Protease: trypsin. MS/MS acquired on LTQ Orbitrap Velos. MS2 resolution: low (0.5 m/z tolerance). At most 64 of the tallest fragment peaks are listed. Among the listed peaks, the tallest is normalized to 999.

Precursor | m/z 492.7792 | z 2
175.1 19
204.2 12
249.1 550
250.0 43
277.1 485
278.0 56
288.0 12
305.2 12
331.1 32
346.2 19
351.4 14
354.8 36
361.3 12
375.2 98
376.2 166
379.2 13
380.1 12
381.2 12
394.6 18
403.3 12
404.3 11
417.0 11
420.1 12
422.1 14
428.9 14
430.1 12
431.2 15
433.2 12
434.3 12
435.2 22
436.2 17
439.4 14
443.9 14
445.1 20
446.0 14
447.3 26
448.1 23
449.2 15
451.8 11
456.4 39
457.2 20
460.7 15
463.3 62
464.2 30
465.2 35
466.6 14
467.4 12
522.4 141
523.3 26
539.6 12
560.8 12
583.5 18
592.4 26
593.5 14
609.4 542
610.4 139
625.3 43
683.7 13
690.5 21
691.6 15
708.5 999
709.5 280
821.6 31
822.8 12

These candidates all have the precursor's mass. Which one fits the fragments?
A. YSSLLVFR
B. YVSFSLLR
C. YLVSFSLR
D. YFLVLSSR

Answer: C
b and y ions with a match: 2 for A, 4 for B, 12 for C and 3 for D.

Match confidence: 0.99
Identified fragments:
mz,ion
708.5,y(6)
249.1,a(2)
609.4,y(5)
277.1,b(2)
709.5,y(6) iso1
376.2,b(3)
522.4,y(4)
610.4,b(5)
375.2,y(3)
463.3,b(4)
354.8,y(6)++
821.6,y(7)
523.3,y(4) iso1
435.2,a(4)
690.5,y(6)-H2O
822.8,y(7) iso1